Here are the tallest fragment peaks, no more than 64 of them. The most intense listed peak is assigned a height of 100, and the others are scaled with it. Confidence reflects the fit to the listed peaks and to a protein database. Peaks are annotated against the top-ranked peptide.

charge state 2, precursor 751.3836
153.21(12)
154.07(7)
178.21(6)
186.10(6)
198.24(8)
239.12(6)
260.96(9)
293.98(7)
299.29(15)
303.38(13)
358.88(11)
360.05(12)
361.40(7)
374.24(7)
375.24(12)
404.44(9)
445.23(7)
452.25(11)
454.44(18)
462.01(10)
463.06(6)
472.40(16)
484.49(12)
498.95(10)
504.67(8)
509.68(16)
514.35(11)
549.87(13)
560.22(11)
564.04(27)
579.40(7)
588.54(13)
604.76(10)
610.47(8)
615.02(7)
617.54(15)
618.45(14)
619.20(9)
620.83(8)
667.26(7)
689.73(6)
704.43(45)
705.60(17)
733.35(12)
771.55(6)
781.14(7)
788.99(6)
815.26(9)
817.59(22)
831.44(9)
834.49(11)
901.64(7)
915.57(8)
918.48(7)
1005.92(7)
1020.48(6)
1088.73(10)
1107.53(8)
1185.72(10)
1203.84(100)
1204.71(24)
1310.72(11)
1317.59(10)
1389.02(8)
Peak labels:
mz,ion
153.21,b2-H2O
299.29,b3
303.38,y2
374.24,y3
560.22,y5
617.54,y6
704.43,y7
705.60,y7 M+1
817.59,y8
901.64,y9-NH3
918.48,y9
1088.73,y11-H2O
1185.72,y12-H2O
1203.84,y12
1204.71,y12 M+1
1310.72,b14-NH3
1389.02,y14
First choice: IGQPSTTLSGGEAQR [secure, 99%]
Elemental formula: C61H104N20O24 | Calculated mass: 1500.7532 Da | Mass error: -0.4 ppm | Cleavages seen: 9 of 14 | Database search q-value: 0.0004 | Taxon: Deinococcus radiodurans | Observed mass: 1500.753 Da | Stretches of unproven order: G2-Q3, P4-T6, G11-E12, Q14-R15

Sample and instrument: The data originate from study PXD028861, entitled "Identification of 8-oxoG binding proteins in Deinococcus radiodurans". Taxonomy: Deinococcus radiodurans R1 = ATCC 13939 = DSM 20539. Experimental condition: strain: R1 (ATCC 13939); material: whole-cell lysate; genotype: wild type; treatment: 8-oxoG-modified RNA bait; medium: TGY; time: harvested at OD600 0.8; extract: RNA affinity pull-down eluate. Digested with trypsin. Tandem mass spectra were obtained by HCD. Expect fragment mass errors of up to 0.5 m/z.